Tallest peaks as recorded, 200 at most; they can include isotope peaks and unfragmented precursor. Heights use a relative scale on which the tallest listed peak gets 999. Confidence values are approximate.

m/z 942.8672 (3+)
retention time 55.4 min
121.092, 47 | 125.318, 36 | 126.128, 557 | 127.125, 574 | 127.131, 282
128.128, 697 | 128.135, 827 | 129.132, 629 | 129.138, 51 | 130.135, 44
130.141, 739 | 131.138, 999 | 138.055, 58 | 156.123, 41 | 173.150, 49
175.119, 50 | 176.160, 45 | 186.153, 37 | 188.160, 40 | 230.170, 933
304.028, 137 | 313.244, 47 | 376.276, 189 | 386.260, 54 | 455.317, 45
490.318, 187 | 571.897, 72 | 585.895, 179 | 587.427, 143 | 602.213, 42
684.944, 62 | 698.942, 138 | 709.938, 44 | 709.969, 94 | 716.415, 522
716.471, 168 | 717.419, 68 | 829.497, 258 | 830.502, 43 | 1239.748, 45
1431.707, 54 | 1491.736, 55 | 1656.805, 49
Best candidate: [TMT6plex]-K[TMT6plex]EPK[TMT6plex]PEPMEEDLPENK[TMT6plex]
Conf.: 99%
Calculated mass: 2825.5656 Da
Backbone bonds with an ion: 8 of 15
Species: Mus musculus
Order not fixed by the main ion series: P3-K4, P5-E6, P7-D11, P13-E14
Fragment annotation: 126.128 [tag reporter]; 127.125 [tag reporter]; 127.131 [tag reporter]; 128.128 [tag reporter]; 128.135 [tag reporter]; 129.132 [tag reporter]; 129.138 [tag reporter]; 130.135 [tag reporter]; 130.141 [tag reporter]; 131.138 [tag reporter]; 230.170 [whole tag]; 376.276 [y1]; 455.317 [internal-PK[TMT6plex]]; 490.318 [y2]; 585.895 [b4^2]; 587.427 [b1]; 602.213 [internal-PMEED]; 698.942 [b6^2]; 716.415 [y4]; 716.471 [b2]; 717.419 [y4 iso1]; 829.497 [y5]; 830.502 [y5 iso1]; 1656.805 [y12]

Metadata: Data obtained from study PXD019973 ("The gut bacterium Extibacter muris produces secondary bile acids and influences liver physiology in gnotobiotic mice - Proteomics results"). The sample was taken from Mus musculus. Digestion was done with trypsin. MS/MS acquired on Q Exactive HF.